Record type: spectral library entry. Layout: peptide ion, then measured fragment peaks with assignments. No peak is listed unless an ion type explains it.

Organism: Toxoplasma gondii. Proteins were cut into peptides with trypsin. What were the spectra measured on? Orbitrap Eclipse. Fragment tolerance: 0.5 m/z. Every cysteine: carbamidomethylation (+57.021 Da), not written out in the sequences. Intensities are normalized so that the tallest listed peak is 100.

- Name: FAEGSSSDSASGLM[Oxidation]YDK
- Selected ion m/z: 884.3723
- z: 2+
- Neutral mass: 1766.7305
m/z 129.17 intensidad 11 y_1-H2O
m/z 147.16 intensidad 20 y_1
m/z 191.15 intensidad 89 a_2
m/z 201.13 intensidad 21 b_2-H2O
m/z 219.12 intensidad 100 b_2
m/z 262.17 intensidad 23 y_2
m/z 348.23 intensidad 26 b_3
m/z 405.25 intensidad 19 b_4
m/z 425.28 intensidad 37 y_3
m/z 426.21 intensidad 10 y_3 13C
m/z 572.31 intensidad 46 y_4
m/z 573.31 intensidad 11 y_4 13C
m/z 685.36 intensidad 19 y_5
m/z 742.47 intensidad 42 y_6
m/z 743.47 intensidad 17 y_6 13C
m/z 775.63 intensidad 9 y_15^2
m/z 829.49 intensidad 70 y_7
m/z 830.58 intensidad 24 y_7 13C
m/z 875.69 intensidad 11 prec-H2O^2
m/z 900.53 intensidad 35 y_8
m/z 901.49 intensidad 15 y_8 13C
m/z 987.55 intensidad 53 y_9
m/z 988.59 intensidad 19 y_9 13C
m/z 1102.65 intensidad 41 y_10
m/z 1103.68 intensidad 19 y_10 13C
m/z 1189.68 intensidad 48 y_11
m/z 1190.68 intensidad 24 y_11 13C
m/z 1276.69 intensidad 46 y_12
m/z 1277.74 intensidad 23 y_12 13C
m/z 1363.77 intensidad 22 y_13
m/z 1364.76 intensidad 12 y_13 13C
m/z 1420.76 intensidad 46 y_14
m/z 1421.73 intensidad 23 y_14 13C
m/z 1549.80 intensidad 15 y_15
m/z 1550.80 intensidad 10 y_15 13C
Chance of being right: 99%

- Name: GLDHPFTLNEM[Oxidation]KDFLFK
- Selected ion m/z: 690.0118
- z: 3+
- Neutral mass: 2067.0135
m/z 110.08 intensidad 26 immonium H
m/z 120.10 intensidad 32 immonium F
m/z 143.13 intensidad 22 a_2
m/z 147.12 intensidad 47 y_1
m/z 294.19 intensidad 39 y_2
m/z 395.27 intensidad 48 a_4
m/z 423.24 intensidad 37 b_4
m/z 554.37 intensidad 31 y_4
m/z 595.27 intensidad 54 y_14^3
m/z 627.50 intensidad 17 b_11-H2O^2 or y_15-H2O^3
m/z 667.39 intensidad 24 b_6
m/z 684.30 intensidad 42 prec-H2O^3
m/z 750.39 intensidad 17 b_7-H2O
m/z 757.90 intensidad 32 b_13^2
m/z 768.46 intensidad 31 b_7
m/z 823.66 intensidad 100 y_13^2
m/z 888.21 intensidad 23 b_15^2
m/z 995.56 intensidad 17 b_9
m/z 1124.60 intensidad 18 b_10
Chance of being right: 99%

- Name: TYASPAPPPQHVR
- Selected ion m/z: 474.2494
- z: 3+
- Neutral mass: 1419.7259
m/z 110.12 intensidad 6 immonium H
m/z 136.12 intensidad 30 immonium Y
m/z 157.13 intensidad 9 y_1-H2O
m/z 175.11 intensidad 12 y_1
m/z 237.11 intensidad 68 a_2
m/z 265.17 intensidad 21 b_2
m/z 318.83 intensidad 13 y_5^2
m/z 336.09 intensidad 8 b_3 or b_7-H2O^2
m/z 367.30 intensidad 45 y_6^2
m/z 415.90 intensidad 100 y_7^2
m/z 442.21 intensidad 10 b_9^2
m/z 636.39 intensidad 28 y_5
m/z 637.33 intensidad 7 y_5 13C
m/z 733.45 intensidad 32 y_6
m/z 734.49 intensidad 14 y_6 13C
m/z 830.55 intensidad 35 y_7
m/z 831.59 intensidad 20 y_7 13C
Chance of being right: 99%

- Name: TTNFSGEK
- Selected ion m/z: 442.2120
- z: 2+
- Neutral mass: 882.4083
m/z 74.04 intensidad 50 a_1
m/z 120.05 intensidad 17 immonium F
m/z 129.11 intensidad 30 y_1-H2O
m/z 147.05 intensidad 24 y_1
m/z 175.09 intensidad 92 a_2
m/z 203.02 intensidad 33 b_2
m/z 333.21 intensidad 26 y_3
m/z 402.23 intensidad 20 y_4-H2O
m/z 420.21 intensidad 71 y_4
m/z 421.27 intensidad 23 y_4 13C
m/z 567.32 intensidad 47 y_5
m/z 681.37 intensidad 100 y_6
m/z 682.42 intensidad 34 y_6 13C
m/z 782.39 intensidad 35 y_7
m/z 783.33 intensidad 13 y_7 13C
Chance of being right: 99%

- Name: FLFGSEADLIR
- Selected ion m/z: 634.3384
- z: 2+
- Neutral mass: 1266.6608
m/z 86.21 intensidad 18 immonium L/I
m/z 175.15 intensidad 16 y_1
m/z 233.17 intensidad 100 a_2
m/z 261.16 intensidad 42 b_2
m/z 401.32 intensidad 13 y_3
m/z 516.36 intensidad 13 y_4
m/z 534.26 intensidad 11 b_5-H2O
m/z 587.41 intensidad 15 y_5
m/z 625.65 intensidad 10 prec-H2O^2
m/z 716.36 intensidad 17 y_6
m/z 803.60 intensidad 27 y_7
m/z 860.64 intensidad 81 y_8
m/z 861.53 intensidad 25 y_8 13C
m/z 1007.63 intensidad 94 y_9
m/z 1008.67 intensidad 57 y_9 13C
Chance of being right: 99%

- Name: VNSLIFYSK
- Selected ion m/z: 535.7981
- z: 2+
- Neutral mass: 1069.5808
m/z 86.12 intensidad 100 immonium L/I
m/z 129.18 intensidad 44 y_1-H2O
m/z 147.15 intensidad 19 y_1
m/z 197.18 intensidad 28 b_2-NH3
m/z 214.12 intensidad 47 b_2
m/z 216.21 intensidad 23 y_2-H2O
m/z 217.12 intensidad 32 y_2-NH3
m/z 234.13 intensidad 26 y_2
m/z 283.27 intensidad 25 b_3-H2O
m/z 397.18 intensidad 47 y_3
m/z 544.29 intensidad 76 y_4
m/z 657.47 intensidad 67 y_5
m/z 658.66 intensidad 21 y_5 13C
m/z 770.52 intensidad 31 y_6
m/z 857.60 intensidad 93 y_7
m/z 858.53 intensidad 37 y_7 13C
m/z 971.70 intensidad 36 y_8
Chance of being right: 99%